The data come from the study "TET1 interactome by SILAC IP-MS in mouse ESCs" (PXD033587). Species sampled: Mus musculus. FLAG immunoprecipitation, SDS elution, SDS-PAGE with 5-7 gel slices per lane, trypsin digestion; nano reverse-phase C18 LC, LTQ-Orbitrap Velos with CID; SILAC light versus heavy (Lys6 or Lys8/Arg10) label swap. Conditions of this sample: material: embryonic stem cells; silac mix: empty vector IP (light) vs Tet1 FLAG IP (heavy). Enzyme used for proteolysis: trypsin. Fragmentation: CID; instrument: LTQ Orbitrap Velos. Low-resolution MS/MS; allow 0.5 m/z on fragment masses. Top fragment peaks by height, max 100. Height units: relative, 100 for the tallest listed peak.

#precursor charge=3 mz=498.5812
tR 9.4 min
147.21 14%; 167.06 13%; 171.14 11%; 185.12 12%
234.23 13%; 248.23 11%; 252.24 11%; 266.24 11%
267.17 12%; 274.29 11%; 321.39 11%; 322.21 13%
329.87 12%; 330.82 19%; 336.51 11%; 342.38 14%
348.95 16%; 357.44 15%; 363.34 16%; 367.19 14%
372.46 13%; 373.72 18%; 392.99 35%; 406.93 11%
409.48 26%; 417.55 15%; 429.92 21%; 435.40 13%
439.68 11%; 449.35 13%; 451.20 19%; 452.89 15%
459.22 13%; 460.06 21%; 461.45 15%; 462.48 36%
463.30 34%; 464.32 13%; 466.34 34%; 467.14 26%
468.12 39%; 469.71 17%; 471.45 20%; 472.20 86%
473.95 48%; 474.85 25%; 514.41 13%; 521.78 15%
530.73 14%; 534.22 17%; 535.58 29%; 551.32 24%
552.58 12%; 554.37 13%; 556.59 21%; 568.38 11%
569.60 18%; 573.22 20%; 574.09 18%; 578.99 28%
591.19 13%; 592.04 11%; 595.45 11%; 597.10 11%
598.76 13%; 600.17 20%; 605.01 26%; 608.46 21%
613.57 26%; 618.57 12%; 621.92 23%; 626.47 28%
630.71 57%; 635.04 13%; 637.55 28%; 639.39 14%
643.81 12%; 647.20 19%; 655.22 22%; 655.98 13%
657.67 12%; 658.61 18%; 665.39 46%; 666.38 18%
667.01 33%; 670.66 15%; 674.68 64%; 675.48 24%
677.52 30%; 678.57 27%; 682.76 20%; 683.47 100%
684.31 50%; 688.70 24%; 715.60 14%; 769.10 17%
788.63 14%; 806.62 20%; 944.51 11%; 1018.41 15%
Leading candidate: KNNH[Carbamidomethyl]HEENISSK
Posterior probability: 0.80
Runners-up: [Carbamidomethyl]-KNNHHEENISSK (prob. 0.05)
The fragments leave the site open.
Precursor neutral mass: 1492.722 Da
Marked peaks (best match):
- y_11++, 683.47
- y_8++, 472.20
- b_11++, 674.68
- b_10++, 630.71
- b_7++, 473.95
- b_11-H2O++, 665.39
- y_10++, 626.47
- b_6++, 409.48
- b_4, 551.32
- y_9++, 569.60
- b_8++, 530.73
- y_1, 147.21
- y_2, 234.23